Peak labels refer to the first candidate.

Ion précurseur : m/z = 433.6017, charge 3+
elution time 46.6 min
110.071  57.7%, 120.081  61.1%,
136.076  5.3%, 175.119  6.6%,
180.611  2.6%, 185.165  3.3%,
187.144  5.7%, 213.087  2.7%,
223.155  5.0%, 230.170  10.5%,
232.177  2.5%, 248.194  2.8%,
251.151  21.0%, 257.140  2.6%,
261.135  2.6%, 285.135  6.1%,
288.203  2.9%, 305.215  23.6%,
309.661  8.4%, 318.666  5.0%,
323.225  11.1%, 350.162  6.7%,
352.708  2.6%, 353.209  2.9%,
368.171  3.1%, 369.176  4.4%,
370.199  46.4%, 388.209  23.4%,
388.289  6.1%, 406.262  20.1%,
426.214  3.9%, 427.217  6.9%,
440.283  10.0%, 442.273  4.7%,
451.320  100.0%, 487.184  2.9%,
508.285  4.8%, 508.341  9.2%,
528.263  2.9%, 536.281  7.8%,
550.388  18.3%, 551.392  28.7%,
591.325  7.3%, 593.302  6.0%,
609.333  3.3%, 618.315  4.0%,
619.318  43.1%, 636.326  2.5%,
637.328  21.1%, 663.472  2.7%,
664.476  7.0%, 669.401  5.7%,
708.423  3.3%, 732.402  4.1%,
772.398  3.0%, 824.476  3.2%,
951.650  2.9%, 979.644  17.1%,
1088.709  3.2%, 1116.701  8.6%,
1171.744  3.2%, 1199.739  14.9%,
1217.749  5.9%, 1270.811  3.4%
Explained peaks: 451.32 (y1 +K(+304.21)), 550.39 (y2 +V), 663.47 (y3 +L), 251.15 (b2 +HL), 388.21 (b3 +H), 636.33 (b5 +FT), 318.67 (b5++), 370.20 (b3-H2O), 618.32 (b5-H2O), 309.66 (b5-H2O++), 223.16 (a2), 257.14 (internal HF-CO), 285.14 (internal HF), 110.07 (immonium H), 120.08 (immonium F), 305.22 (tag ion)
What it could be:
* HLHFTLVK(+304.21) | 98%
Theoretical neutral mass: 1297.7831 Da
Precursor mass error: +0.1 ppm
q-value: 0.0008
Measured neutral mass: 1297.783 Da
Order not shown by the fragments: H1-L2, F4-T5

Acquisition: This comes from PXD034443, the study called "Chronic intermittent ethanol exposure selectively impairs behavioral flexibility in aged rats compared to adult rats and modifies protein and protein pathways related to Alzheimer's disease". Organism: Rattus norvegicus. The digesting enzyme was trypsin. Tandem mass spectra were obtained on Q Exactive HF.